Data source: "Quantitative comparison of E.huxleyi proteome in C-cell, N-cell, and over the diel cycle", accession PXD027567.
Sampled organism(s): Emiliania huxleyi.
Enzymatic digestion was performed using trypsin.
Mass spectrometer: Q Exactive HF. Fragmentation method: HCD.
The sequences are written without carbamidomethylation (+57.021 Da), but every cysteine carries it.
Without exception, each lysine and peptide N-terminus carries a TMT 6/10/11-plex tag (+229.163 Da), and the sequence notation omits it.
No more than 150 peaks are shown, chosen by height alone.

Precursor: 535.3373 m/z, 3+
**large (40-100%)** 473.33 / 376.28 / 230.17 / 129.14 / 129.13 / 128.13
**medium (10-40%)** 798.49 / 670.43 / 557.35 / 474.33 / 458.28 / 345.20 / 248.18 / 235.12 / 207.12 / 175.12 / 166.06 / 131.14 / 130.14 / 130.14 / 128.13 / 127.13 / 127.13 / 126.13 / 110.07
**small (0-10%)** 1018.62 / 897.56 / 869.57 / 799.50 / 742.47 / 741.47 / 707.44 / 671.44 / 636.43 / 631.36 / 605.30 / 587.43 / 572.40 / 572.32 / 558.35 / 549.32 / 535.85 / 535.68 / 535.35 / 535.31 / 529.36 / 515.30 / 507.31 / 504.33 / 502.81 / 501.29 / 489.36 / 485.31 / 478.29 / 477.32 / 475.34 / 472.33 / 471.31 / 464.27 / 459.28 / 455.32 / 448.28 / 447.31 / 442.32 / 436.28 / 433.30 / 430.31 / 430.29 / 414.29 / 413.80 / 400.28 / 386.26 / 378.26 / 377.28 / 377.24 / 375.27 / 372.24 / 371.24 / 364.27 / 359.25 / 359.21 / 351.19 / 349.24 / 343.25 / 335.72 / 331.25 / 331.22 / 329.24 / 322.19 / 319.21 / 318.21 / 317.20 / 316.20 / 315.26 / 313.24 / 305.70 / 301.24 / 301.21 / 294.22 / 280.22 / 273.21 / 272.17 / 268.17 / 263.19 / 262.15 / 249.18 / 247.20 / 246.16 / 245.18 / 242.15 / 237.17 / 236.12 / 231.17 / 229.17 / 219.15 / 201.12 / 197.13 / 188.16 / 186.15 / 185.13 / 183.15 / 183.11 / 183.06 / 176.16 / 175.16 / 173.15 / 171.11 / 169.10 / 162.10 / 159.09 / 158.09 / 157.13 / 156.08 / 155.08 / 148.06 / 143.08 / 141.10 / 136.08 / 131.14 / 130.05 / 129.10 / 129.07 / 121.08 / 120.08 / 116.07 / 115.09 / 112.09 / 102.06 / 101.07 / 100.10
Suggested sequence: DIVIAGVPHPK (almost certain)
Molecular formula: C69[13C]8H128N16[15N]2O18
Calculated mass: 1602.9863 Da
Precursor mass error: +2.3 ppm
Bond coverage: 10 of 10
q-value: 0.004
Measured neutral mass: 1602.990 Da
Cleavage: one end was not made by the enzyme
Order taken from the database: none
Peaks accounted for:
  110.07 H immonium
  126.13 reporter ion
  127.13 reporter ion
  127.13 reporter ion
  128.13 reporter ion
  128.13 reporter ion
  129.13 reporter ion
  129.14 reporter ion
  130.14 reporter ion
  130.14 reporter ion
  131.14 reporter ion
  131.14 reporter ion
  230.17 intact tag
  231.17 intact tag 13C
  237.17 y(2)++
  242.15 int IAG
  305.70 y(3)++
  317.20 a(1)+
  345.20 b(1)+
  359.25 y(1)-NH3+
  376.28 y(1)+
  377.28 y(1)+ 13C
  430.29 a(2)+
  455.32 y(2)-H2O+
  458.28 b(2)+
  459.28 b(2)+ 13C
  473.33 y(2)+
  474.33 y(2)+ 13C
  529.36 a(3)+
  557.35 b(3)+
  558.35 b(3)+ 13C
  670.43 b(4)+
  671.44 b(4)+ 13C
  707.44 y(4)+
  741.47 b(5)+
  742.47 b(5)+ 13C
  798.49 b(6)+
  799.50 b(6)+ 13C
  869.57 a(7)+
  897.56 b(7)+